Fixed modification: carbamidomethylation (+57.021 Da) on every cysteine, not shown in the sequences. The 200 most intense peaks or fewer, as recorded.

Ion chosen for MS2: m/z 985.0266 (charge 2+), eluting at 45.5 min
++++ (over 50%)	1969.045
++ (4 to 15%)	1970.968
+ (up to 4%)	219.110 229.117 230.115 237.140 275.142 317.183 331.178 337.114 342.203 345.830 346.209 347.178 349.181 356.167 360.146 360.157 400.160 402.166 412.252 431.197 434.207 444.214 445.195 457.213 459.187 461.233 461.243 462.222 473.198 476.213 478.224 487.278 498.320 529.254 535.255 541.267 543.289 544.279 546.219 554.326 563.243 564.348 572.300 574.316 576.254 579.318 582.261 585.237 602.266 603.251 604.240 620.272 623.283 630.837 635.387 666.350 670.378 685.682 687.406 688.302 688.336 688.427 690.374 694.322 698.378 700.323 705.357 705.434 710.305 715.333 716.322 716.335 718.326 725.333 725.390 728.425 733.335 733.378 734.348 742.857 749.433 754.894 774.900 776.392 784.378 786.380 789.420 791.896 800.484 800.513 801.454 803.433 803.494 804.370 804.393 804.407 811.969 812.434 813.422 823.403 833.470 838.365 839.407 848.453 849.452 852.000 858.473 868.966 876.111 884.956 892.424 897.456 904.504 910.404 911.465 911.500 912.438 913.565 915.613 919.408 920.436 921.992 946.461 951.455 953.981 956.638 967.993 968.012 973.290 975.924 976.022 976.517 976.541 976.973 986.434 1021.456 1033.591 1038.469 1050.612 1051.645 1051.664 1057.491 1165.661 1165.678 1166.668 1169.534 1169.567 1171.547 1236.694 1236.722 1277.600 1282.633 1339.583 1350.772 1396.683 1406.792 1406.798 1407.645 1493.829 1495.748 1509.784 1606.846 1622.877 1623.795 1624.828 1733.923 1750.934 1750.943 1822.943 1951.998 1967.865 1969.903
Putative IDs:
  FAQESGLADHIILLDAQK (prob. 99%)
Mods: none | Monoisotopic mass: 1968.0316 Da | Bond coverage: 16 of 17 | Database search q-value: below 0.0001 | Order not shown by the fragments: A16-Q17
Marked peaks: 346.209 y3 +AQK; 461.233 y4 +D; 574.316 y5 +L; 687.406 y6 +L; 800.484 y7 +I; 913.565 y8 +I; 1050.612 y9 +H; 1165.661 y10 +D; 1236.694 y11 +A; 1406.798 y13 +GL; 1493.829 y14 +S; 1622.877 y15 +E; 1750.934 y16 +Q; 911.500 y17(2+) +A; 219.110 b2 +FA; 347.178 b3 +Q; 476.213 b4 +E; 563.243 b5 +S; 620.272 b6 +G; 804.393 b8 +LA; 919.408 b9 +D; 1169.567 b11 +HI; 1282.633 b12 +I; 698.378 b13(2+) +L; 754.894 b14(2+) +L; 812.434 b15(2+) +D; 1822.943 b17 +AQ; 444.214 y4-NH3; 670.378 y6-NH3; 1033.591 y9-NH3; 1733.923 y16-NH3; 459.187 b4-NH3; 546.219 b5-NH3; 602.266 b6-H2O; 603.251 b6-NH3; 715.333 b7-H2O; 716.322 b7-NH3; 786.380 b8-H2O; 1038.469 b10-H2O; 803.433 b15-H2O(2+); 776.392 a8; 976.022 p-H2O(2+); 976.517 p-NH3(2+); 1969.045 p; 716.335 b7-H2O iso1; 1166.668 y10 iso1

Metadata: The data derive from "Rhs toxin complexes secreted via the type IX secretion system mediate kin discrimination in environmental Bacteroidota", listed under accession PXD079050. The sample comes from Chryseobacterium nematophagum. Experimental condition: material: culture supernatant (secreted proteins); time: overnight culture; extract: TCA precipitation. The enzyme used for digestion was trypsin. Source instrument: timsTOF HT.